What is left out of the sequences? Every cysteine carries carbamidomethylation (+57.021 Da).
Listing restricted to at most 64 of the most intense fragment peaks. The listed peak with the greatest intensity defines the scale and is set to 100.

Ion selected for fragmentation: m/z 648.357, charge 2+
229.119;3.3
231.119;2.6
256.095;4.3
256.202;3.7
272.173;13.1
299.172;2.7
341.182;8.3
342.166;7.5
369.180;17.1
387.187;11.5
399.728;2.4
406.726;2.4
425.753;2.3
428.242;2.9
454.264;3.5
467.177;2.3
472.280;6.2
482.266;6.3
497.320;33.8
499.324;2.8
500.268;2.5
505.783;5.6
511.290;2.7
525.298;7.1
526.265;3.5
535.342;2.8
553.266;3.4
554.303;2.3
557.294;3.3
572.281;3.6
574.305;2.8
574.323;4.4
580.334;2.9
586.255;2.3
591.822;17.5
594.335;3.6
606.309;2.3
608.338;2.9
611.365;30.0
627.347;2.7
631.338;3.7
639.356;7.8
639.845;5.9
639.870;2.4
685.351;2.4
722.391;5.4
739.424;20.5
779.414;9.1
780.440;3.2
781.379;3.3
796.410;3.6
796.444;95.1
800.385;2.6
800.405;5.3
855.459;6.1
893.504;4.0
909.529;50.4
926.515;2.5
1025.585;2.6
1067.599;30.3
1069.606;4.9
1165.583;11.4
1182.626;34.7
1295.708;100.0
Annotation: y_2 (272.173); y_4 (497.320); y_5 (611.365); y_6 (739.424); y_7 (796.444); y_8 (909.529); y_10 (1067.599); y_11 (1182.626); y_11++ (591.822); b_2 (229.119); b_4 (387.187); b_5 (500.268); b_6 (557.294); b_7 (685.351); y_5-NH3 (594.335); y_6-NH3 (722.391); y_7-NH3 (779.414); y_10-H2O++ (525.298); b_4-H2O (369.180); b_5-H2O (482.266); b_8-H2O (781.379); a_5 (472.280); precursor-H2O++ (639.356); precursor-NH3++ (639.845); precursor (1295.708); int. IGQ (299.172)
Hits:
#1 LDGTIGQNPKPR - 99%
Mods: none | Share of listed intensity explained: 79% | Bond coverage: 8 of 11 | Neutral mass: 1294.699 Da

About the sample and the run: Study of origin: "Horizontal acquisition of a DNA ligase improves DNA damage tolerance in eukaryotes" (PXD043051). Biological source: Adineta vaga. Sample conditions: material: whole animal soluble protein extract. Protein digestion was performed with trypsin. MS instrument: timsTOF Pro.